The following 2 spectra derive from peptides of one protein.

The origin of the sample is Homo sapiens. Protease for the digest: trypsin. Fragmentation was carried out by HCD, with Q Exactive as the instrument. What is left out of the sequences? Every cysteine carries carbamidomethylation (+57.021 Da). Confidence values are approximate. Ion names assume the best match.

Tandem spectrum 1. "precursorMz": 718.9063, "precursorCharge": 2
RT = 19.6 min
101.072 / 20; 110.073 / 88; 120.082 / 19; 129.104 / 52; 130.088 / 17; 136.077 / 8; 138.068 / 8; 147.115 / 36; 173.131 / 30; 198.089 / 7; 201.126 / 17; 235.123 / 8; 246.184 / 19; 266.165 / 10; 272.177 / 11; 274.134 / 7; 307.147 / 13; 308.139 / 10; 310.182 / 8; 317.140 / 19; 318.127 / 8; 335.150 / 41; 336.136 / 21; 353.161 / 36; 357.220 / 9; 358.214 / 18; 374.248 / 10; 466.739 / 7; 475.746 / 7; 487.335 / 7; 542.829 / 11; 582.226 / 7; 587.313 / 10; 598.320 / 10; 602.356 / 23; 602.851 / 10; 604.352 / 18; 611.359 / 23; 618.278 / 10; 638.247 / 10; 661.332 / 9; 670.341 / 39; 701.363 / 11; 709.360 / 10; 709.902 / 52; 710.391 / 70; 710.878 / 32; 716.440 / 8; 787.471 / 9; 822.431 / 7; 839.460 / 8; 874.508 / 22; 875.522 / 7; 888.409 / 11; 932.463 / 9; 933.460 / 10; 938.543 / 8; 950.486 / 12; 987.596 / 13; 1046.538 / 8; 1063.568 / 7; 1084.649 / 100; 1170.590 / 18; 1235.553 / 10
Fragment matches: 101.072 -> a1 | 110.073 -> Imm-H | 129.104 -> y1-H2O | 130.088 -> y1-NH3 | 147.115 -> y1 | 173.131 -> int. LS-CO | 198.089 -> b2-H2O | 201.126 -> int. LS | 235.123 -> int. HP | 246.184 -> y2 | 335.150 -> b3-H2O | 336.136 -> b3-NH3 | 353.161 -> b3 | 357.220 -> y3-NH3 | 374.248 -> y3 | 466.739 -> b9-H2O++ | 475.746 -> b9++ | 487.335 -> y4 | 542.829 -> y10++ | 587.313 -> b11-H2O++ | 602.356 -> y11-H2O++ | 602.851 -> y11-NH3++ | 611.359 -> y11++ | 709.902 -> p-H2O++ | 710.391 -> p-NH3++ | 716.440 -> y6 | 787.471 -> y7 | 874.508 -> y8 | 932.463 -> b9-H2O | 933.460 -> b9-NH3 | 950.486 -> b9 | 987.596 -> y9 | 1046.538 -> b10-NH3 | 1063.568 -> b10 | 1084.649 -> y10
Ranking: {"QSHPLSATQIQVK": "confident"}

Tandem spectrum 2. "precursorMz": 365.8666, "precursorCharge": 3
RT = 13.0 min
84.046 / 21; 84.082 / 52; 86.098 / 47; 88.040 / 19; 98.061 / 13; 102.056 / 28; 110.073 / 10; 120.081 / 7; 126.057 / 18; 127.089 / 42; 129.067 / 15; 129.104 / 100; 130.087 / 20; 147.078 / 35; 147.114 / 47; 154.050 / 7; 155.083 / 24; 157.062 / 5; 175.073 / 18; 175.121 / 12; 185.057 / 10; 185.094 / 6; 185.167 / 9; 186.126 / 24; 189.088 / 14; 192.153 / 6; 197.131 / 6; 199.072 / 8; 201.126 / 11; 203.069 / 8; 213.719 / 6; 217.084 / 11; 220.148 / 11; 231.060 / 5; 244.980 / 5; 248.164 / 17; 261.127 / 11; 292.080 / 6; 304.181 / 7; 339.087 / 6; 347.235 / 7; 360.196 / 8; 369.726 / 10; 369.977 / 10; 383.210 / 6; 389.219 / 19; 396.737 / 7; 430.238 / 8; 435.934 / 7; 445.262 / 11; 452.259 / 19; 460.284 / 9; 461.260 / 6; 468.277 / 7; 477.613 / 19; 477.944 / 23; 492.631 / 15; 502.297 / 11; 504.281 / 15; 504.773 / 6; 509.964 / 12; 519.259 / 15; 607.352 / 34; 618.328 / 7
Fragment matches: 84.046 -> Imm-E-H2O | 84.082 -> Imm-K-NH3 | 102.056 -> Imm-E | 129.104 -> y1-H2O | 130.087 -> y1-NH3 | 147.078 -> a2 | 147.114 -> y1 | 157.062 -> b2-H2O | 175.073 -> b2 | 248.164 -> y2 | 304.181 -> y5++ | 347.235 -> y3 | 360.196 -> p-NH3+++ | 396.737 -> y7++ | 452.259 -> y8-H2O++ | 461.260 -> y8++ | 504.773 -> y9++ | 607.352 -> y5
Ranking: {"SSEGKPYVTK": "confident"}

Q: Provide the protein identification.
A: Spectrin alpha chain, non-erythrocytic 1 (SPTAN1, Q13813).